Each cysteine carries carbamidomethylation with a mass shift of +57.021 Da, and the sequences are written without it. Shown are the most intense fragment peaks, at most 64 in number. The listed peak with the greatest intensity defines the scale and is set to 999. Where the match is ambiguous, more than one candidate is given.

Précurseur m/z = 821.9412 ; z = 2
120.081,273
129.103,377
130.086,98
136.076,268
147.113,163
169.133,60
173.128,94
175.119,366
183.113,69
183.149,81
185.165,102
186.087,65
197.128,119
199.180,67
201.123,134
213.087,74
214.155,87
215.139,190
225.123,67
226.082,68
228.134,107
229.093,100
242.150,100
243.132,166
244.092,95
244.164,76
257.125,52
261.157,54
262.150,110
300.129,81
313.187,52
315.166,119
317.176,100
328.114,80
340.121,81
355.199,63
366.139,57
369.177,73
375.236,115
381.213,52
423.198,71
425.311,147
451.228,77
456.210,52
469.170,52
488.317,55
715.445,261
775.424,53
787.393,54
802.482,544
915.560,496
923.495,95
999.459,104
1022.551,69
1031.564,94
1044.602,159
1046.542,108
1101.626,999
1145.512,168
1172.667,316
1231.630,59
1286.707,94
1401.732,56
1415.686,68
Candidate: LENNAGELSGGLILSR
P(correct): 99%
Theoretical neutral mass: 1641.8686 Da
Precursor error: -0.5 ppm
Cleavages seen: 12 of 15
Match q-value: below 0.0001
Residues whose order the peaks leave open: L1-E2, G10-L12
Peak labels:
| m/z | ion |
|---|---|
| 173.128 | int. LS-CO |
| 175.119 | y1 |
| 183.113 | int. LS-H2O |
| 186.087 | int. NA |
| 201.123 | int. LS |
| 215.139 | a2 |
| 225.123 | b2-H2O |
| 226.082 | int. EN-H2O |
| 228.134 | int. GGL |
| 229.093 | int. NN |
| 243.132 | b2 |
| 244.092 | int. EN |
| 262.150 | y2 |
| 300.129 | int. NNA |
| 315.166 | int. LSGG |
| 375.236 | y3 |
| 488.317 | y4 |
| 715.445 | y7 |
| 802.482 | y8 |
| 915.560 | y9 |
| 1044.602 | y10 |
| 1101.626 | y11 |
| 1172.667 | y12 |
| 1286.707 | y13 |

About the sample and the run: The sample comes from Schistosoma mansoni. Conditions of this sample: material: male head; time: adult, 45 days after mouse infection; sex: male. Protein digestion was performed with trypsin.